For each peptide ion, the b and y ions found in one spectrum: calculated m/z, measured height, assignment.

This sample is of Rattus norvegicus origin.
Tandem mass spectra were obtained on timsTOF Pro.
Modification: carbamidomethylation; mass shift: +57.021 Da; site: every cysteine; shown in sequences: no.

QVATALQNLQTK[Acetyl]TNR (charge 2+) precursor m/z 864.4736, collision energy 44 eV
228.134 <48.0> <b2>
289.162 <16.8> <y2>
299.171 <59.5> <b3>
390.210 <69.9> <y3>
400.219 <29.5> <b4>
471.256 <30.6> <b5>
560.315 <58.4> <y4>
584.340 <100.0> <b6>
661.363 <60.1> <y5>
712.399 <20.2> <b7>
789.421 <57.8> <y6>
826.442 <35.8> <b8>
902.505 <49.7> <y7>
939.526 <20.8> <b9>
1016.548 <73.4> <y8>
1067.584 <41.6> <b10>
1144.607 <60.7> <y9>
1168.632 <26.0> <b11>
1257.691 <34.1> <y10>
1328.728 <5.2> <y11>
1429.776 <5.8> <y12>
1500.813 <24.9> <y13>

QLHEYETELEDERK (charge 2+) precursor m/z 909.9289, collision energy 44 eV
379.209 <24.2> <b3>
432.257 <66.7> <y3>
508.251 <69.7> <b4>
547.283 <18.9> <y4>
789.410 <52.3> <y6>
800.357 <32.6> <b6>
901.405 <100.0> <b7>
1019.500 <31.8> <y8>
1148.543 <17.4> <y9>
1272.574 <24.2> <b10>
1311.606 <15.9> <y10>
1440.649 <32.6> <y11>
1672.745 <13.6> <b13>

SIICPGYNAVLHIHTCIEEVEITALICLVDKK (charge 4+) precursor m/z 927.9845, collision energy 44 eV
275.208 <85.8> <y2>
314.207 <78.8> <b3>
390.235 <33.6> <y3>
474.238 <46.0> <b4>
637.381 <71.7> <y11(2+)>
701.902 <41.6> <y12(2+)>
815.958 <100.0> <y14(2+)>
875.502 <8.0> <y7>
976.456 <22.1> <b9>
988.586 <8.0> <y8>
1059.623 <18.6> <y9>
1104.532 <64.6> <b19(2+)>
1160.671 <17.7> <y10>

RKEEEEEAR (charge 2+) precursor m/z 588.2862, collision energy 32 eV
246.156 <67.0> <y2>
504.241 <67.0> <y4>
543.289 <72.8> <b4>
633.284 <36.9> <y5>
672.331 <44.7> <b5>
762.326 <100.0> <y6>
801.374 <69.9> <b6>
891.369 <73.8> <y7>
930.416 <33.0> <b7>
1001.453 <48.5> <b8>
1019.464 <49.5> <y8>